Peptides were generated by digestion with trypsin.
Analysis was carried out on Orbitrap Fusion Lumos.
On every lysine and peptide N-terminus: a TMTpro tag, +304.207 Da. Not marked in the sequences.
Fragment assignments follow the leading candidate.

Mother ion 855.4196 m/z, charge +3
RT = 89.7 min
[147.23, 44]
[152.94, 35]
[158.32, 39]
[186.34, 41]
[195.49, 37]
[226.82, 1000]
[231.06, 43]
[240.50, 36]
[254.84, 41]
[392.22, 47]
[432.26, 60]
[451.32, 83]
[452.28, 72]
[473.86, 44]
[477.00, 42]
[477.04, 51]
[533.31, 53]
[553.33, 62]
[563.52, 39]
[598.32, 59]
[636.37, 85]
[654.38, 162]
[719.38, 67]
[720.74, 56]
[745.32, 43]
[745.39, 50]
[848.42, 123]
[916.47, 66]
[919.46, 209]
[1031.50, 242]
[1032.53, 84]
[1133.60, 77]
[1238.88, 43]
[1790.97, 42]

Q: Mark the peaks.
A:
- y4, 432.26
- y5 +T, 533.31
- y6 +W, 719.38
- y7 +E, 848.42
- y8 +A, 919.46
- y10 +TI, 1133.60
- b1 +F, 452.28
- b2 +T, 553.33
- b3 +T, 654.38
- b5 +FD, 916.47
- b6 +D, 1031.50
- b3-H2O, 636.37
- int(DD), 231.06

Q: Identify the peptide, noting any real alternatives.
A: FTTFDDVDDATIAEWTGLSR
How sure: 99%

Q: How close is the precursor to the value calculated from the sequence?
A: The calculated m/z comes out at 855.4207, for an error of -1.3 ppm.

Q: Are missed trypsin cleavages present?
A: No, none.

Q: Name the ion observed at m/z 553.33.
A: m/z 553.33 is due to b2, that is, the first 2 residues (FT), charge 1+.